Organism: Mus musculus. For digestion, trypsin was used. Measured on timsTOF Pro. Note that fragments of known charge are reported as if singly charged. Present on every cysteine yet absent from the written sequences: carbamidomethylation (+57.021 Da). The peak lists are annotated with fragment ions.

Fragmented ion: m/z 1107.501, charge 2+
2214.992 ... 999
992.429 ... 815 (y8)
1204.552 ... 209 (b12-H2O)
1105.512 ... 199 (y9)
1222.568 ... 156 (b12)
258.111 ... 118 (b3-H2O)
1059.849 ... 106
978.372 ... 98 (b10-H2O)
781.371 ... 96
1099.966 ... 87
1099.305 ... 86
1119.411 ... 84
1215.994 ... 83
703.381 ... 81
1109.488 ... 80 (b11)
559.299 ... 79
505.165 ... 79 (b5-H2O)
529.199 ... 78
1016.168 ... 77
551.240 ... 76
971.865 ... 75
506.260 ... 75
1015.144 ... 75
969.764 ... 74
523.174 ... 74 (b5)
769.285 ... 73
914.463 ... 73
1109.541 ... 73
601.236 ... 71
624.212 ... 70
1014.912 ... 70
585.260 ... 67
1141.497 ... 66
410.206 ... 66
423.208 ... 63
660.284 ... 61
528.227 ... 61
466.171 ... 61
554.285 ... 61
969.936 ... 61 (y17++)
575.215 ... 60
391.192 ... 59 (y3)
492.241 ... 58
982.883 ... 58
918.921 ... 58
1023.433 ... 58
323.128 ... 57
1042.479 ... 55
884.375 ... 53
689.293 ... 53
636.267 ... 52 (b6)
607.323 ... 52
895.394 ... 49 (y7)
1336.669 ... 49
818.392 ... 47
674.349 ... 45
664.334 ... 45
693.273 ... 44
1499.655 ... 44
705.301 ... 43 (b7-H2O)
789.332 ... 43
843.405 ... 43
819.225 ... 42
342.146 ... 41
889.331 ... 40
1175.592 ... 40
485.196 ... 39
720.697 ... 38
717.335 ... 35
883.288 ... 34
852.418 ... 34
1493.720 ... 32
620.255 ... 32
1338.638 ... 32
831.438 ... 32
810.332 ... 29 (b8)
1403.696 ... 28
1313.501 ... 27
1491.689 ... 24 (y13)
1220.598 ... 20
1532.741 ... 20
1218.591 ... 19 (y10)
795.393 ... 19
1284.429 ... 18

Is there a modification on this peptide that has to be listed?
No modification to report.

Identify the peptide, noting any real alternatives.
  STSSCISSDALLPDPYESER | high, 99%